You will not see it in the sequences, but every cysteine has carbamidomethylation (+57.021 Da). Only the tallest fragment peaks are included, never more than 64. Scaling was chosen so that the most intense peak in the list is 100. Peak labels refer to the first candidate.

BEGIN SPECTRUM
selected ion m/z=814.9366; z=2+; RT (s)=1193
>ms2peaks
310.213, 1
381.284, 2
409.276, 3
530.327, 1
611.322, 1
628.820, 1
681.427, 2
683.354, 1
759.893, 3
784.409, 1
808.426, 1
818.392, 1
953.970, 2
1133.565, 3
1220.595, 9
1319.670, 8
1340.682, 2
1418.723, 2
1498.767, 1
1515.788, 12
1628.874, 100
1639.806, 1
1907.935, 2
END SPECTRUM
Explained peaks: 530.327 [y4]; 1133.565 [y9]; 1220.595 [y10]; 1319.670 [y11]; 1418.723 [y12]; 1515.788 [y13]; 310.213 [b3]; 409.276 [b4]; 681.427 [b7]; 1498.767 [y13-NH3]; 381.284 [a4]; 1628.874 [p]
Call: IPVVSGKECEEIIR
Conf.: high
Share of listed intensity explained: 90% | Protein match: Fibrinogen beta chain (FGB, P02675) | Position in protein: 233-246 | Species: Homo sapiens | Order not shown by the fragments: G6-K7, E8-E10, E11-R14

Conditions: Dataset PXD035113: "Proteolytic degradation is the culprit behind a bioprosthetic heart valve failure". The material is from Homo sapiens. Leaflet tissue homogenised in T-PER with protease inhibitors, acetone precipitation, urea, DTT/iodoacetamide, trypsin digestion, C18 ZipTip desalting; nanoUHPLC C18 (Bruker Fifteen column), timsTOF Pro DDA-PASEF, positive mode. The proteins were cleaved with trypsin.